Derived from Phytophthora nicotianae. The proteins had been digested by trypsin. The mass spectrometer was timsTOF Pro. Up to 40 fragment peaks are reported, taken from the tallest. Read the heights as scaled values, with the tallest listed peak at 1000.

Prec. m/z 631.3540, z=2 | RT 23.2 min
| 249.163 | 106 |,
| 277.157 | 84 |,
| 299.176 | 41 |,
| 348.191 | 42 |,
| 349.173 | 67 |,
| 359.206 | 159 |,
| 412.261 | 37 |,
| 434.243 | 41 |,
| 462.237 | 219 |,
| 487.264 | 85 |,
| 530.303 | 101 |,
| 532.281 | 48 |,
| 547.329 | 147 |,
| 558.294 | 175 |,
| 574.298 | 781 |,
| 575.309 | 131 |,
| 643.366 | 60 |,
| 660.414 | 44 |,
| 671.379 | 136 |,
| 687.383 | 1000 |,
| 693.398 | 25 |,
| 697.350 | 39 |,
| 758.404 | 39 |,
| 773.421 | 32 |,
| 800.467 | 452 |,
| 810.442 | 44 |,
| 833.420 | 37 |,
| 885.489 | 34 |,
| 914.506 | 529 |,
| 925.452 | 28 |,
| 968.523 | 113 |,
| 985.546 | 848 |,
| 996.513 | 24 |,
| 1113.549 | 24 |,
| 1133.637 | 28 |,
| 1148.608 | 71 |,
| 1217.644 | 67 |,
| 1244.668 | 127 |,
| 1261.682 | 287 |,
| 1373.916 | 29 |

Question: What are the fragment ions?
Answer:
359.206	y3
487.264	y4
574.298	y5
687.383	y6
800.467	y7
914.506	y8
985.546	y9
1148.608	y10
277.157	b2
348.191	b3
462.237	b4
968.523	y9-NH3
558.294	b5-NH3
671.379	b6-NH3
758.404	b7-NH3
885.489	b8-H2O
249.163	a2
434.243	a4

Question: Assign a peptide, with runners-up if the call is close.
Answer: LYANLISQPSR (0.99)

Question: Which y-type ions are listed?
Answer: y3, y4, y5, y6, y7, y8, y9 and y10.

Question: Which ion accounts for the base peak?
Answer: Ion: y6. m/z: 687.383. Corresponds to the last 6 residues (ISQPSR), charge 1+.

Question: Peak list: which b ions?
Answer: b2, b3 and b4.

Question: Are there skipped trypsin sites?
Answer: Count: 0.